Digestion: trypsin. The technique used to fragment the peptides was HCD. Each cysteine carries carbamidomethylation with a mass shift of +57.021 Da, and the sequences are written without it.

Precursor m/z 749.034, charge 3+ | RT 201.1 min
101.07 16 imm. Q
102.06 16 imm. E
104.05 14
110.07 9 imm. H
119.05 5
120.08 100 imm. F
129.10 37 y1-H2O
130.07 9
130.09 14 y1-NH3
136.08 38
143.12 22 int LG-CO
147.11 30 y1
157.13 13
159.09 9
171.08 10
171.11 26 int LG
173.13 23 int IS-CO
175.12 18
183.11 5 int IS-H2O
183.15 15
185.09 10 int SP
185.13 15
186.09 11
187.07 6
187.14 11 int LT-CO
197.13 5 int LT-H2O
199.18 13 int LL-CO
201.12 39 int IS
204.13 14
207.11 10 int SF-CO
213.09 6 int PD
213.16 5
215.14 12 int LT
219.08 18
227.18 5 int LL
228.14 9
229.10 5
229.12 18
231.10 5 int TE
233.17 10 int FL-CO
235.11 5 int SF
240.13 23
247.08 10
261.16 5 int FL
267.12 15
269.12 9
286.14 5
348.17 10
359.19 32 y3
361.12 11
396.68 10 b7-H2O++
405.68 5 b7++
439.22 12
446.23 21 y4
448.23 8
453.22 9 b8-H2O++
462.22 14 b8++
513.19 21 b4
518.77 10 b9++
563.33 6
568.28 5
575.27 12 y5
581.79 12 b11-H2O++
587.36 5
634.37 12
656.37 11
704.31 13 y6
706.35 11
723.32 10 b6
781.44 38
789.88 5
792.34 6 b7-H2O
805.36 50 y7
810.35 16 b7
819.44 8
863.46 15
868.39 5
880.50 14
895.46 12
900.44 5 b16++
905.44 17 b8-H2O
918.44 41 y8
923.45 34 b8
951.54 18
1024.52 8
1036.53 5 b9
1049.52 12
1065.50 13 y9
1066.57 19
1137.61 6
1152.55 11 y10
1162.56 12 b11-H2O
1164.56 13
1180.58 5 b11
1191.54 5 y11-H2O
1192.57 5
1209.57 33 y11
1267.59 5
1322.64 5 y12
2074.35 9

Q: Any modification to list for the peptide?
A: No, there is none to report.

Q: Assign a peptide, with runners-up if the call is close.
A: CSHQPISLLGSFLTEESPDK (0.99)